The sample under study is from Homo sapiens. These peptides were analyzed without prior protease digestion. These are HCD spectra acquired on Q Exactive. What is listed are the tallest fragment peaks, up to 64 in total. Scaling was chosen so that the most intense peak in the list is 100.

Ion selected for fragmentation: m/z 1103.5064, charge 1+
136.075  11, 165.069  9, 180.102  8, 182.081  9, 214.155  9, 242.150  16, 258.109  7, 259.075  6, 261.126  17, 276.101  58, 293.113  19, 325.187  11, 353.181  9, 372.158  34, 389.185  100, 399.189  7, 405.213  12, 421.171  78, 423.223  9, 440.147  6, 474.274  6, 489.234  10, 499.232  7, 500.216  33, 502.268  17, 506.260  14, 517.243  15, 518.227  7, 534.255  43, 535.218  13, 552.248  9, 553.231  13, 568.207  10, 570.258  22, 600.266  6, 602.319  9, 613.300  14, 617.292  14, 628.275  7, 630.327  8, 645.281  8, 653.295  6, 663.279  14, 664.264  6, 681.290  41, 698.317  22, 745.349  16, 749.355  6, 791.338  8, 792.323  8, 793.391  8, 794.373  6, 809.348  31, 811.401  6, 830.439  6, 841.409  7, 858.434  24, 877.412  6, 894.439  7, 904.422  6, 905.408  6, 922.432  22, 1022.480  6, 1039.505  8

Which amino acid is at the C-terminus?
Tyrosine, i.e. Y.

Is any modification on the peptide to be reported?
Yes. On the peptide: oxidation on M5.

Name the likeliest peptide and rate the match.
YEQLM(+15.99)QLY (99%)

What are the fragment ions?
Imm-Y = 136.075, y1 = 182.081, b2 = 293.113, int(QLM(+15.99)) = 389.185, y3-18 = 405.213, b3 = 421.171, y3 = 423.223, int(LM(+15.99)QL) = 502.268, a4 = 506.260, int(QLM(+15.99)Q) = 517.243, int(EQLM(+15.99)) = 518.227, b4 = 534.255, y4-18 = 552.248, y4-17 = 553.231, y4 = 570.258, b5-64 = 617.292, a5 = 653.295, b5-18 = 663.279, b5-17 = 664.264, b5 = 681.290, b6-64 = 745.349, b6-18 = 791.338, b6-17 = 792.323, y6-17 = 794.373, b6 = 809.348, y6 = 811.401, b7-64 = 858.434, a7 = 894.439, b7-18 = 904.422, b7-17 = 905.408, b7 = 922.432, precursor-64 = 1039.505

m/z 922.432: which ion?
The signal at m/z 922.432 corresponds to b7, namely the first 7 residues (YEQLMQL), charge 1+.